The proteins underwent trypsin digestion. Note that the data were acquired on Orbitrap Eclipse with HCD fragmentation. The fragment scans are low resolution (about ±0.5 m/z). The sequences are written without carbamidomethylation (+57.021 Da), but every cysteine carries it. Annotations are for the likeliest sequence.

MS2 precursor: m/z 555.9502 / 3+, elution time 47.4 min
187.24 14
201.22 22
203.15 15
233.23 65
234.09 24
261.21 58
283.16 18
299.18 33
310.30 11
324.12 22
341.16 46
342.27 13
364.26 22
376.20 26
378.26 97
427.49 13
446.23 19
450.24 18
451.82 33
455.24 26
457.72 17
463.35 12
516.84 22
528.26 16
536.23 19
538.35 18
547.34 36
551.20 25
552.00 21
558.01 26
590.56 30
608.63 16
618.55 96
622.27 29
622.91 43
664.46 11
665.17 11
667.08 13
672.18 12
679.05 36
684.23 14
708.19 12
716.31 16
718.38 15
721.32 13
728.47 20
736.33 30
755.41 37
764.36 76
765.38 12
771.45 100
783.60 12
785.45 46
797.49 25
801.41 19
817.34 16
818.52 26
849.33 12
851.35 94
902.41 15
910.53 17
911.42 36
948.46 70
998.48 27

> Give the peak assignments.
| m/z | ion |
|---|---|
| 764.36 | y6 |
| 911.42 | y7 |
| 455.24 | b4 |
| 378.26 | b6^2 |
| 902.41 | b7 |
| 451.82 | b7^2 |
| 558.01 | b9^2 |
| 622.27 | b10^2 |
| 679.05 | b11^2 |
| 755.41 | b6 or y12^2 |
| 765.38 | y6 isotope |

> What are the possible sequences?
RINAYHFPDELYK [very high, 99%]